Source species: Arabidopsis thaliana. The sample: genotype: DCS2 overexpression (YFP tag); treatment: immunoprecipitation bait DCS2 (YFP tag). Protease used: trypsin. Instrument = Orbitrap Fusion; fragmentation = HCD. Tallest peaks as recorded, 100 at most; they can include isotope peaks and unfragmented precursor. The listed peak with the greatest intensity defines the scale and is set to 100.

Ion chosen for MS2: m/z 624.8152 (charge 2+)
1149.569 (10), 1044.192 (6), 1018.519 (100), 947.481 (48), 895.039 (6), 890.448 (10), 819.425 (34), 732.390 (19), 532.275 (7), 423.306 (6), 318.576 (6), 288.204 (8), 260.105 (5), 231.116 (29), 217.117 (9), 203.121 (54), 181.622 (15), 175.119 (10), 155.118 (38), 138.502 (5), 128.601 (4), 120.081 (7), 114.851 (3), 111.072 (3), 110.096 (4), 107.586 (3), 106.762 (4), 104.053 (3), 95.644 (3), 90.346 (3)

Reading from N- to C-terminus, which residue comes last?
Arginine, R.

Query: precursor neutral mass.
1247.616 Da, which is the difference m/z − 1.00728 multiplied by 2.

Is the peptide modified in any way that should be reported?
No, there is none to report.

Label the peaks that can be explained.
175.119 [y1], 288.204 [y2], 532.275 [y4], 732.390 [y6], 819.425 [y7], 890.448 [y8], 947.481 [y9], 1018.519 [y10], 1149.569 [y11], 231.116 [b2], 203.121 [a2], 260.105 [int MAG], 104.053 [imm(M)]

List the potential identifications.
VMAGASSLDEIR
Estimated confidence: almost certain, 99%

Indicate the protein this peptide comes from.
Chalcone synthase (CHS, P13114), residues 2 to 13 (other genes whose proteins hold it: 3).

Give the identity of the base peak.
The identity of the m/z 1018.519 peak is y10: the last 10 residues (AGASSLDEIR), charge 1+.

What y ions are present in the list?
y1, y2, y4, y6, y7, y8, y9, y10 and y11.